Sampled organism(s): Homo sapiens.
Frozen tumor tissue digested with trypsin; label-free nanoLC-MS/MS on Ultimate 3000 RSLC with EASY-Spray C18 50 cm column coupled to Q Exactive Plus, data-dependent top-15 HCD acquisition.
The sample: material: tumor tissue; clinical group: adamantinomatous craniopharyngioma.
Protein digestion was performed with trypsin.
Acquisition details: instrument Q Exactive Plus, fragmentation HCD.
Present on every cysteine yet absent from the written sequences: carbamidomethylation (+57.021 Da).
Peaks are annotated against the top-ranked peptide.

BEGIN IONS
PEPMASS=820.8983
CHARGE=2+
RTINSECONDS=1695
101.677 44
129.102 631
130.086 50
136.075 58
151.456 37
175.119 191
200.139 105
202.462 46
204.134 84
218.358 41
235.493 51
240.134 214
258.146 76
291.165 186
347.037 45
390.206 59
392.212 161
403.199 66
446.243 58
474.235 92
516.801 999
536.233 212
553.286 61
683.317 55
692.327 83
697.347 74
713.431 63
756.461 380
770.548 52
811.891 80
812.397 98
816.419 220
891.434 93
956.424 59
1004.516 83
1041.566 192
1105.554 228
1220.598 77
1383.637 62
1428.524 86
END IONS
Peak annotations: {"y1-H2O+": 129.102, "y1-NH3+": 130.086, "imm(Y)": 136.075, "y2+": 204.134, "b2-H2O+": 240.134, "b2+": 258.146, "y3+": 291.165, "y4+": 392.212, "b3-H2O+": 403.199, "b4+": 536.233, "y11++": 553.286, "y13-H2O++": 683.317, "y13++": 692.327, "y7+": 697.347, "precursor-H2O++": 811.891, "precursor-NH3++": 812.397, "y9+": 891.434, "y10+": 1004.516, "y11+": 1105.554, "y12+": 1220.598, "y13+": 1383.637}
Peptide matches:
1. KEYDTLGHSAFTSGK	99%
Modified residues: none
Theoretical neutral mass: 1639.7842 Da
Matched intensity: 49%
Bonds covered: 9 of 14
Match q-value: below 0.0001
Source protein: DnaJ homolog subfamily B member 9 (DNAJB9, Q9UBS3)
Taxon: Homo sapiens
Precursor neutral mass: 1639.782 Da